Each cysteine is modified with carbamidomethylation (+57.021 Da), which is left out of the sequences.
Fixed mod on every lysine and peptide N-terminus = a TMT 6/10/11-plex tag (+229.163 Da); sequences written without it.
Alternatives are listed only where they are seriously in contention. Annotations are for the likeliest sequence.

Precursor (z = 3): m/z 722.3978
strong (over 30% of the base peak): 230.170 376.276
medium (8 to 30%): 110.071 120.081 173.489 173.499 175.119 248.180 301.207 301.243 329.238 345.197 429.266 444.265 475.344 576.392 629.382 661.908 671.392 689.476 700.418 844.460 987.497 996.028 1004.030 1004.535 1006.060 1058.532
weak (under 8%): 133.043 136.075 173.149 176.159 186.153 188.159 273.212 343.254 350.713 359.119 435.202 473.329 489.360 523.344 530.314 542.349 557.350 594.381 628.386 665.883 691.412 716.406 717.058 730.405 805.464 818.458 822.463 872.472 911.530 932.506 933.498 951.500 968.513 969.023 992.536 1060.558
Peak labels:
m/z 175.119: y1 +R
m/z 435.202: y3 +ME
m/z 992.536: y6 +KAE
m/z 301.207: b1 +A
m/z 429.266: b2 +Q
m/z 542.349: b3 +L
m/z 671.392: b4 +E
m/z 818.458: b5 +F
m/z 932.506: b6 +N
m/z 1060.558: b7 +Q
m/z 996.028: b13^2
m/z 273.212: a1
m/z 120.081: Imm-F
m/z 230.170: whole tag
Match: AQLEFNQIKAEMER, 98%
PTMs: only the fixed ones; Molecular formula: C89[13C]8H159N23[15N]2O28S; Monoisotopic mass: 2164.1716 Da; Precursor mass error: -0.0 ppm; Intensity explained: 31%; Bonds covered: 10 of 13; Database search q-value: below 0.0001; Measured neutral mass: 2164.172 Da; Order not fixed by the main ion series: K9-E11, M12-E13
Probable second peptide in the scan: DVIATDKEEIAFK [z=3] - y1 376.276, b2 444.265, y2 523.344, b3 557.350, y3 594.381, b4 628.386, b6 844.460

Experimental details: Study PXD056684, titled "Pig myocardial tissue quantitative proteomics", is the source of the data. This one is from Sus scrofa domesticus. Sample conditions: strain: Large White; material: myocardial tissue. Peptides were generated by digestion with trypsin. Spectra from Orbitrap Fusion, fragmentation method HCD.